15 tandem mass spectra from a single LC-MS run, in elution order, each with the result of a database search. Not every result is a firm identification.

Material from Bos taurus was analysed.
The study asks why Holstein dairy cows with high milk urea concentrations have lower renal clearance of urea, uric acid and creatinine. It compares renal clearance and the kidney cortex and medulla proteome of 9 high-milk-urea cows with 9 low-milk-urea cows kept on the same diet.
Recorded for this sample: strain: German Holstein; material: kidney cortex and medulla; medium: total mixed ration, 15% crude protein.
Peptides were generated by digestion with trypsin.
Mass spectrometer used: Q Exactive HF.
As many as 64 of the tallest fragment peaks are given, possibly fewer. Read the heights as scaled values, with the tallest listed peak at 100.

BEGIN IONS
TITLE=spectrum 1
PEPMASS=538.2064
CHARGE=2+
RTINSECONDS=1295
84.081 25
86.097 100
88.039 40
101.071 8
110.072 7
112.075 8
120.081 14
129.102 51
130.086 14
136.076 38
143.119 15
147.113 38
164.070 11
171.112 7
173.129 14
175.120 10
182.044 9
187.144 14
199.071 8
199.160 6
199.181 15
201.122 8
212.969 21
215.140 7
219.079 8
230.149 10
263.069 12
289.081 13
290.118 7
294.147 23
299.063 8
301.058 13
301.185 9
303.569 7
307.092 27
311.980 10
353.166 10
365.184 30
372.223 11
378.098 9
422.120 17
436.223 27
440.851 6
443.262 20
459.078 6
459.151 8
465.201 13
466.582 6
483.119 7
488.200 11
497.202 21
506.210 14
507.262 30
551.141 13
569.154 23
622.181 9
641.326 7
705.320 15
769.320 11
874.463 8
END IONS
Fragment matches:
84.081	Imm-K-NH3
88.039	Imm-D
129.102	y1-H2O
130.086	y1-NH3
136.076	Imm-Y
147.113	y1
164.070	a1
289.081	b2-H2O
290.118	internal SAM
307.092	b2
378.098	internal DDM(ox)
422.120	b3
436.223	y4
506.210	parent-CH4SO++
507.262	y5
551.141	b4-H2O
569.154	b4
622.181	b5-H2O
705.320	y7-CH4SO
769.320	y7
Best candidate: (fo)-YDDM(ox)ASAMK, 0.85
Mods: formylation on the N-terminus and oxidation on M4 | Elemental formula: C43H66N10O18S2 | Calculated monoisotopic mass: 1074.3998 Da | Explained intensity: 45% | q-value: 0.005 | Source protein: 14-3-3 protein eta (YWHAH, P68509) | Order not shown by the fragments: Y1-D2, S6-M8

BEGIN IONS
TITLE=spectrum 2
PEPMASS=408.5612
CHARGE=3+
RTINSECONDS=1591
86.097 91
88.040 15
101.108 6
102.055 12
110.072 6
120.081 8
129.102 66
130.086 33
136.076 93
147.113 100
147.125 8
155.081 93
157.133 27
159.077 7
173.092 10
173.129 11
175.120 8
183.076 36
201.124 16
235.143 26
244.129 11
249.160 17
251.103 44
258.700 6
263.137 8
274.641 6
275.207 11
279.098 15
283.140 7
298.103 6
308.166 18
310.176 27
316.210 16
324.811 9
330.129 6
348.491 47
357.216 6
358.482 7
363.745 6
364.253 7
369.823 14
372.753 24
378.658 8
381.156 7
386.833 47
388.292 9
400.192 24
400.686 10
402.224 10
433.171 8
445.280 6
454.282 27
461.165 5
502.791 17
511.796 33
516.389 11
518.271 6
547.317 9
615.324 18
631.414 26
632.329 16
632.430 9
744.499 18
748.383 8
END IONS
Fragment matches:
86.097	Imm-L/I
88.040	Imm-D
101.108	Imm-K
102.055	a1
129.102	y1-H2O
130.086	y1-NH3
136.076	Imm-Y
147.113	y1
173.092	a2
183.076	b2-H2O
244.129	internal DK
251.103	internal DY-CO
258.700	y4++
275.207	y2
279.098	internal DY
298.103	b3-H2O
316.210	y5++
357.216	internal IDK
363.745	y6-H2O++
372.753	y6++
388.292	y3
402.224	parent-H2O+++
445.280	y7-H2O++
454.282	y7++
461.165	b4-H2O
502.791	y8-H2O++
511.796	y8++
516.389	y4
547.317	y9++
631.414	y5
744.499	y6
Best candidate: EADYIDKIKK via the M+1 peak, 0.99
Mods: none | Elemental formula: C55H91N13O18 | Calculated monoisotopic mass: 1221.6605 Da | Explained intensity: 59% | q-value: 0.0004 | Source protein: Zeta-crystallin (CRYZ, O97764) | Order not shown by the fragments: none

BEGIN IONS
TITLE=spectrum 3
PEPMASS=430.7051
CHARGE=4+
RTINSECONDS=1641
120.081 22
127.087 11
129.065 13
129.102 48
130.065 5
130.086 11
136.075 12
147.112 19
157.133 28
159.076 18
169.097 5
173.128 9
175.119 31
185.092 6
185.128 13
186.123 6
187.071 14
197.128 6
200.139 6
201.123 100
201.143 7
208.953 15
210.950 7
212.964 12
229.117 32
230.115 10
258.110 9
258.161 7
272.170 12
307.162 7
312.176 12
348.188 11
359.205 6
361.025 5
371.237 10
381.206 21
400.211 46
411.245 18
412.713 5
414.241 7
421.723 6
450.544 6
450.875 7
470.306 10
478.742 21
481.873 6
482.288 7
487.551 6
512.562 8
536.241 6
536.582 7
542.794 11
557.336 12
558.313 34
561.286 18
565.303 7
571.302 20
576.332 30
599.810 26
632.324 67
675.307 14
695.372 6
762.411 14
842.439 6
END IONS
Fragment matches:
120.081	Imm-F
157.133	a2
175.119	y1
185.128	b2
312.176	y2
348.188	y5++
381.206	y9+++
400.211	y10+++
411.245	y3
421.723	y6++
450.544	y11+++
450.875	y11+++ 13C
478.742	y7++
512.562	y13+++
536.241	y14+++
542.794	y8++
558.313	y4
571.302	y9++
599.810	y10++
675.307	y11++
695.372	y5
842.439	y6
Best candidate: LAGEC(triox)GGKNFHFVHR, 0.90
Mods: trioxidation on C5 | Elemental formula: C74H110N24O22S | Calculated monoisotopic mass: 1718.7947 Da | Explained intensity: 38% | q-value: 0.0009 | Source protein: Delta-1-pyrroline-5-carboxylate dehydrogenase, mitochondrial (ALDH4A1, A7YWE4) | Order not shown by the fragments: G3-E4

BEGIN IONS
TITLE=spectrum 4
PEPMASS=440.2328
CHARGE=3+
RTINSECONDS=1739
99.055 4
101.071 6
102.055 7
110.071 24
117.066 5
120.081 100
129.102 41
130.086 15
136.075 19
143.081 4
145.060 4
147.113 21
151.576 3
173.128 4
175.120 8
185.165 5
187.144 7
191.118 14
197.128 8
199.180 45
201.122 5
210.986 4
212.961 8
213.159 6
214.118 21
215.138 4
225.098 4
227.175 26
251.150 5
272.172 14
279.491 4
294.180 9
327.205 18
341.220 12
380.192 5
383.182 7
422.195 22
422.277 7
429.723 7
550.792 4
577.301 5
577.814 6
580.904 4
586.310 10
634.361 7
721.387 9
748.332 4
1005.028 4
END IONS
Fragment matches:
102.055	Imm-E
110.071	Imm-H
120.081	Imm-F
129.102	y1-H2O
130.086	y1-NH3
147.113	y1
191.118	a2
294.180	y2
380.192	internal ELH
422.277	y3
429.723	y7++
550.792	y9++
577.301	y10-H2O++
586.310	y10++
634.361	y5
721.387	y6
Best candidate: FAELHSPN(deam)KFK, 0.98
Mods: deamidation on N8 | Elemental formula: C62H91N15O17 | Calculated monoisotopic mass: 1317.6717 Da | Explained intensity: 49% | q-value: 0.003 | Source protein: Cytosolic non-specific dipeptidase (CNDP2, Q3ZC84) | Order not shown by the fragments: E3-L4, P7-N8

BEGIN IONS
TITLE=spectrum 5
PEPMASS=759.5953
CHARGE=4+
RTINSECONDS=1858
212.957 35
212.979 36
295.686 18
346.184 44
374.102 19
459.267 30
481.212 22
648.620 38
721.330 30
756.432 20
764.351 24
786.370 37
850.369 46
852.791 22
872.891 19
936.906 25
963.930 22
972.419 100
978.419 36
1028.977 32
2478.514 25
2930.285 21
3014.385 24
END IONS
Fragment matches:
346.184	y3
459.267	y4
481.212	y8-NH3++
648.620	b17+++
721.330	y6
756.432	b7-H2O
764.351	b13++
786.370	y7-CH4SO
850.369	y7
936.906	b16++
963.930	b17-NH3++
972.419	b17++
978.419	y8
1028.977	b18++
Best candidate: KLTDTSKDEENHEESEALQEDM(ox)LGNR via the M+1 peak, 0.90
Mods: oxidation on M22 | Elemental formula: C121H196N36O53S | Calculated monoisotopic mass: 3033.3469 Da | Explained intensity: 70% | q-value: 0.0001 | Source protein: Cell division cycle and apoptosis regulator protein 1 (CCAR1, Q17R04) | Order not shown by the fragments: K1-E13, E14-E16, D21-M22, G24-R26

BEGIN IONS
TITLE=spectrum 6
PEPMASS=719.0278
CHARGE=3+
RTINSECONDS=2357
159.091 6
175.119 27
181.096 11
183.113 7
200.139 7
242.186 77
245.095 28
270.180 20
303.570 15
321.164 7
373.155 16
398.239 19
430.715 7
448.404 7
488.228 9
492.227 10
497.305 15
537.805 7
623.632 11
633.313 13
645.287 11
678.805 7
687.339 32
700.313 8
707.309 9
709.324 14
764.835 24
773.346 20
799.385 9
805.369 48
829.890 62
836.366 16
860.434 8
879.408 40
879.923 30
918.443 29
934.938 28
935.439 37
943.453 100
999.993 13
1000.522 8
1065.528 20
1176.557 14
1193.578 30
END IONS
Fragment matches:
175.119	y1
242.186	a2
270.180	b2
398.239	b3
430.715	y7++
488.228	y8++
497.305	b4
645.287	y11++
700.313	y12-H2O++
709.324	y12++
764.835	y13-NH3++
773.346	y13++
829.890	y14++
934.938	y16-NH3++
935.439	y16-NH3++ 13C
943.453	y16++
999.993	y17++
Best candidate: K(fo)IQVLQQQADDAEERAER, 0.80; or (fo)-KIQVLQQQADDAEERAER, 0.10
Same sequence; the site is what is uncertain.

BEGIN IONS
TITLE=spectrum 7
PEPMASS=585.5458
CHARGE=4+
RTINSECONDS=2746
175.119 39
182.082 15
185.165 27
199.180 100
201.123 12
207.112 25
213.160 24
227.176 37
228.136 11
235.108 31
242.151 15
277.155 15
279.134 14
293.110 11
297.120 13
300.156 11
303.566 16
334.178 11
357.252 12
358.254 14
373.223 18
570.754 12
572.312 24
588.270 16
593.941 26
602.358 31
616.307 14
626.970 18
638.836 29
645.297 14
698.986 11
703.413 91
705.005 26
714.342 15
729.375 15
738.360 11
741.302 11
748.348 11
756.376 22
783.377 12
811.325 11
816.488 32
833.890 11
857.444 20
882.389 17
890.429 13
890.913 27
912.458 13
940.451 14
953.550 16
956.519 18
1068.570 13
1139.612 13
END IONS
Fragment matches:
175.119	y1
199.180	a2
207.112	internal YA-CO
227.176	b2
235.108	internal YA
277.155	internal LY
334.178	internal YAV
593.941	y16+++
602.358	y6
626.970	y17+++
638.836	y12++
703.413	y7
705.005	y19+++
714.342	y13++
816.488	y8
890.429	y16++
953.550	y9
1068.570	y10
1139.612	y11
Best candidate: LLYAVNTHC(triox)HADHITGSGLLR, 0.85
Mods: trioxidation on C9 | Elemental formula: C100H159N31O32S | Calculated monoisotopic mass: 2338.1488 Da | Explained intensity: 53% | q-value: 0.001 | Source protein: Persulfide dioxygenase ETHE1, mitochondrial (ETHE1, Q3T094) | Order not shown by the fragments: Y3-A4, N6-H8, G16-L20

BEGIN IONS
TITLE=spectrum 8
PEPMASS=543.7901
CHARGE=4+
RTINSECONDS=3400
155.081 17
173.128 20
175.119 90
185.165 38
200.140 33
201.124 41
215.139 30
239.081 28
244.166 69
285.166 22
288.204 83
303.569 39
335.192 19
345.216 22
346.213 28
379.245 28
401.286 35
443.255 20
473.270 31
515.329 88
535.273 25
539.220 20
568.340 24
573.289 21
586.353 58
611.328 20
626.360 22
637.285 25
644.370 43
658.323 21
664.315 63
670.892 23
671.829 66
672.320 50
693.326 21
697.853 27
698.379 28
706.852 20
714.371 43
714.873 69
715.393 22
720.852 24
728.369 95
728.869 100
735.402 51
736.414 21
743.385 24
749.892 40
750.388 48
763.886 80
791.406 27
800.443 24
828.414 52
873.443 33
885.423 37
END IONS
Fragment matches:
175.119	y1
285.166	b2
288.204	y2
401.286	y3
443.255	a3
515.329	y4
626.360	y5-H2O
644.370	y5
670.892	y12++
671.829	b11++
698.379	y6-NH3
728.369	b12++
728.869	b12++ 13C
735.402	y13++
763.886	b13++
791.406	y14-NH3++
828.414	b14++
885.423	b15++
Best candidate: RQWTEEEVRGALAENLLR via the M+2 peak, 0.99
Mods: none | Elemental formula: C93H152N30O30 | Calculated monoisotopic mass: 2169.1291 Da | Explained intensity: 45% | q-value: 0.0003 | Source protein: Dipeptidase 1 (DPEP1, Q3SZM7) | Order not shown by the fragments: R1-Q2, W3-E5, E7-A11

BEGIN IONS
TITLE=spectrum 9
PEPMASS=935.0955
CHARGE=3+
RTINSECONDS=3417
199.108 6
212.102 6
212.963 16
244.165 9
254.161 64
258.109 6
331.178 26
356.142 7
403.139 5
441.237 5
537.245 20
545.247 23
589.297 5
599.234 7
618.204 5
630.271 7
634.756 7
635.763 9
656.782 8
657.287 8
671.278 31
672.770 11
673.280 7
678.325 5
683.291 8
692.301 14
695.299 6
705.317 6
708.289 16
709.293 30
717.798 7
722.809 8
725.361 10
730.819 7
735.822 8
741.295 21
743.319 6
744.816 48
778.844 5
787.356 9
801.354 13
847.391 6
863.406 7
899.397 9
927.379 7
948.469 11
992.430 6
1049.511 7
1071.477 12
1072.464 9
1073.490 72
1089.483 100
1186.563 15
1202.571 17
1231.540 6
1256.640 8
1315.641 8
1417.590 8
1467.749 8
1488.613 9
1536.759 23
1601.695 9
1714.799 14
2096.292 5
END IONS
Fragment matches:
258.109	internal GEA
331.178	y2-H2O
356.142	internal PEE
441.237	internal PTLE
545.247	y8++
635.763	b11-H2O++
709.293	b12++
725.361	b6
735.822	b13-H2O++
744.816	b13++
801.354	b14++
863.406	y6
899.397	b7
992.430	y7
1071.477	y8-H2O
1072.464	y8-NH3
1089.483	y8
1202.571	y9
1231.540	b10
1315.641	y10
1417.590	b12
1488.613	b13
1601.695	b14
1714.799	b15
Best candidate: FPTLEHC(pam)C(pam)TGGEALLPEEQEQW(ox)K, 0.35

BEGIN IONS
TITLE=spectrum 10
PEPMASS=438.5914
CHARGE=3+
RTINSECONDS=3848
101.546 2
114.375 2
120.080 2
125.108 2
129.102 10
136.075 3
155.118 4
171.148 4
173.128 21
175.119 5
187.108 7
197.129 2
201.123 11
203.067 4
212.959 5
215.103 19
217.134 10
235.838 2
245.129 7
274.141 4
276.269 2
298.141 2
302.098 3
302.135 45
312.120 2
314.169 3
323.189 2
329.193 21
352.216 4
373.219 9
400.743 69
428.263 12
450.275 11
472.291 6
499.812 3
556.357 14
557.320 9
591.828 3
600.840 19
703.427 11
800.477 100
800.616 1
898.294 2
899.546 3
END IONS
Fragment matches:
120.080	Imm-F
173.128	a2
175.119	y1
187.108	internal DV-CO
197.129	internal VP
201.123	b2
203.067	internal SD
215.103	internal DV
217.134	internal PF-CO
245.129	internal PF
298.141	b3-H2O
302.135	internal SDV
314.169	internal DVV
329.193	y3
352.216	y6++
400.743	y7++
428.263	y4
450.275	y8++
472.291	internal VPFK
499.812	y9++
556.357	y5
557.320	y10++
600.840	y11++
703.427	y6
800.477	y7
899.546	y8
Best candidate: LSDVVPFKVPGR, 0.99
Mods: none | Elemental formula: C61H100N16O16 | Calculated monoisotopic mass: 1312.7503 Da | Explained intensity: 87% | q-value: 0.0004 | Source protein: Trifunctional enzyme subunit beta, mitochondrial (HADHB, O46629) | Order not shown by the fragments: P10-G11

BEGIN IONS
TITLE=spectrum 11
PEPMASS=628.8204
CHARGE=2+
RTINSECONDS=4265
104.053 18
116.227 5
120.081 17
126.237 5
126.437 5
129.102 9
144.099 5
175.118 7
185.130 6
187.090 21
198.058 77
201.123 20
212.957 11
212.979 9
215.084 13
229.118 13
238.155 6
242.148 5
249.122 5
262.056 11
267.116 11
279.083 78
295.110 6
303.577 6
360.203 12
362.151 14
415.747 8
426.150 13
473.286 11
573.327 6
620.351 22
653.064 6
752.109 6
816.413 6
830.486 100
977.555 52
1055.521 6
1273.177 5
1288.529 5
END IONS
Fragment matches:
104.053	Imm-M
120.081	Imm-F
175.118	y1
215.084	b2-CH4SO
267.116	internal M(ox)F-CO
279.083	b2
295.110	internal M(ox)F
360.203	y3
362.151	b3-CH4SO
415.747	y7++
426.150	b3
473.286	y4
620.351	y5
830.486	y7
977.555	y8
Best candidate: MM(ox)FPIFLGQR via the M+1 peak, 0.80; or M(ox)MFPIFLGQR via the M+1 peak, 0.20
Same sequence; the site is what is uncertain.

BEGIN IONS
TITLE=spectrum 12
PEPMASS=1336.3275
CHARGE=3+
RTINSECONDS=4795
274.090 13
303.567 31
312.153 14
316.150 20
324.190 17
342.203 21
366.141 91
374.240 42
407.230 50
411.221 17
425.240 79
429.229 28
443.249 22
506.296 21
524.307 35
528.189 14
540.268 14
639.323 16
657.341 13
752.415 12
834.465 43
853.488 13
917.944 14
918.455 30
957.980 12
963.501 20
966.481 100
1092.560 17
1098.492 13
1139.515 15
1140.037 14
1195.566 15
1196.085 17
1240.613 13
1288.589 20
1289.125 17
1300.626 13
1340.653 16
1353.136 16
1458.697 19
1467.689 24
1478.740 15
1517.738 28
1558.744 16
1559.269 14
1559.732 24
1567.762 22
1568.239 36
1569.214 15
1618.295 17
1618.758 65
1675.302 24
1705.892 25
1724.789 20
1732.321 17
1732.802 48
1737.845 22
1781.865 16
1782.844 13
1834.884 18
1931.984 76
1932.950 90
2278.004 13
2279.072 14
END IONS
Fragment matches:
316.150	internal TVD
324.190	b3-H2O
342.203	b3
374.240	y3
425.240	b4-H2O
443.249	b4
524.307	b5-H2O
639.323	b6-H2O
657.341	b6
752.415	b7-H2O
834.465	y7
917.944	y15++
957.980	y16-NH3++
963.501	y8
966.481	y16++
1092.560	y9
1139.515	y19++
1196.085	y20++
1289.125	y21++
1340.653	y11
1458.697	y24-NH3++
1517.738	y25++
1559.732	y26-NH3++
1568.239	y26++
1618.758	y27++
1675.302	y28++
1732.802	y29++
1737.845	y14
1834.884	y15
1931.984	y16
2278.004	y19
Best candidate: EVLTVDLTTTNLEWLN(deam)GC(pam)PPPYHTFEEPTYVNLK via the M+1 peak, 0.65; or EVLTVDLTTTN(deam)LEWLNGC(pam)PPPYHTFEEPTYVNLK via the M+1 peak, 0.20

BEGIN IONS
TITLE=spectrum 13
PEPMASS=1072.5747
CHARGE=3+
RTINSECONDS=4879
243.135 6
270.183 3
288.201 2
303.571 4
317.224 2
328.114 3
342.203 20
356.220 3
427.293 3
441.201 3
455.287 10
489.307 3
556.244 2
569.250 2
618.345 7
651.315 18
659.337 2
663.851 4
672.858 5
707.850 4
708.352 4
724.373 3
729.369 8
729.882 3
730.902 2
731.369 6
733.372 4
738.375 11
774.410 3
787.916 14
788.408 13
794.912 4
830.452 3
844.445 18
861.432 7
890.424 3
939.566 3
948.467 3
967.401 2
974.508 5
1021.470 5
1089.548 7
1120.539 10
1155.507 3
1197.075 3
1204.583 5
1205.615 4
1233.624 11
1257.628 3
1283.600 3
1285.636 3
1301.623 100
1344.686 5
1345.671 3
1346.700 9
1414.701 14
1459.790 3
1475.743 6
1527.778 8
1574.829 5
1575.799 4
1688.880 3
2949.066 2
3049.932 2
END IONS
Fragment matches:
243.135	internal LE
317.224	y3
328.114	internal PDD
342.203	b3
356.220	internal LEL
427.293	a4
441.201	internal LPDD
455.287	b4
489.307	y5
618.345	y6
651.315	y12++
663.851	b12-H2O++
672.858	b12++
707.850	y13++
708.352	y13++ 13C
729.369	b13-H2O++
733.372	y7
738.375	b13++
787.916	b14++
844.445	b7
861.432	y8
974.508	y9
1089.548	y10
1204.583	y11
1283.600	y12-H2O
1301.623	y12
1344.686	b12
1414.701	y13
1475.743	b13
1527.778	y14
1574.829	b14
Best candidate: VLELPYEGKDLSMVILLPDDIQDEATGLK via the M+1 peak, 0.90
Mods: none | Elemental formula: C144H236N32O48S | Calculated monoisotopic mass: 3213.6730 Da | Explained intensity: 71% | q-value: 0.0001 | Source protein: Leukocyte elastase inhibitor (SERPINB1, Q1JPB0) | Order not shown by the fragments: V1-E3, P5-E7, G8-S12, A25-T26, G27-K29

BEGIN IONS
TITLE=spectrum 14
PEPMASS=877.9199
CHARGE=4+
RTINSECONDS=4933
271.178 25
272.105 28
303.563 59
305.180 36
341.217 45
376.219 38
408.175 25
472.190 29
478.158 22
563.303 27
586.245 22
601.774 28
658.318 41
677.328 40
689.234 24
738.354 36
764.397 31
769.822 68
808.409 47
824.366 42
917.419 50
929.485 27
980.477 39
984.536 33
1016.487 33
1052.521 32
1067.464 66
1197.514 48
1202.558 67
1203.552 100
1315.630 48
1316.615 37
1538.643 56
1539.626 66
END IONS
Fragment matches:
305.180	y3
341.217	internal LIN
376.219	y4
472.190	internal NPEM
677.328	y6
769.822	y13++
824.366	y7
917.419	b8
1016.487	b9
1067.464	y9
1202.558	b11
1203.552	y11-CH4SO
1315.630	b12
1538.643	y13
Best candidate: FALNNPEMVEGLVLINVNPC(pam)AEGWM(ox)DWAASK via the M+3 peak, 0.50; or FALNNPEMVEGLVLIN(deam)VNPC(pam)AEGWM(ox)DWAASK via the M+2 peak, 0.20; or FALNNPEMVEGLVLINVN(deam)PC(pam)AEGWM(ox)DWAASK via the M+2 peak, 0.20
The 1 Da shift has two readings: isotope or deamidation.
Source protein: Protein NDRG1 (NDRG1, Q3SYX0)

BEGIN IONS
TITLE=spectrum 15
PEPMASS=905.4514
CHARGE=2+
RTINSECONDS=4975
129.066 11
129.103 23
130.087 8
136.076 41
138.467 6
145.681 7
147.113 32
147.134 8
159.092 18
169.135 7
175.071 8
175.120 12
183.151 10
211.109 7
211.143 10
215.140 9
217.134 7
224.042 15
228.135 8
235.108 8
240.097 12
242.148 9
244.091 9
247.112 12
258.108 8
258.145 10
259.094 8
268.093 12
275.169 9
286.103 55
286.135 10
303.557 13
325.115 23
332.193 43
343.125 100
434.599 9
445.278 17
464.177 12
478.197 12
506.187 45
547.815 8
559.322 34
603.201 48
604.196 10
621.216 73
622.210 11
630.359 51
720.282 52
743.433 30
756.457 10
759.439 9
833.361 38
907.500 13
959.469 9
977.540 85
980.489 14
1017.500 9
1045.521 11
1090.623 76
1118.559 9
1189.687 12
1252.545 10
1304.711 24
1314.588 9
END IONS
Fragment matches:
129.103	y1-H2O
130.087	y1-NH3
136.076	Imm-Y
147.113	y1
228.135	internal NI
235.108	internal AY
258.108	a2
258.145	y2-NH3
268.093	b2-H2O
275.169	y2
286.103	b2
325.115	b3-H2O
332.193	y3
343.125	b3
445.278	y4
464.177	internal QGYD
506.187	b4
559.322	y5
603.201	b5-H2O
604.196	b5-NH3
621.216	b5
630.359	y6
720.282	b6
743.433	y7
833.361	b7
977.540	y9
1090.623	y10
1189.687	y11
1304.711	y12
Best candidate: (fo)-EQGYDVIAYLANIGQK, 0.90
Mods: formylation on the N-terminus | Elemental formula: C81H124N20O27 | Calculated monoisotopic mass: 1808.8945 Da | Explained intensity: 74% | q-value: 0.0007 | Source protein: Argininosuccinate synthase (ASS1, P14568) | Order not shown by the fragments: E1-Q2, A8-Y9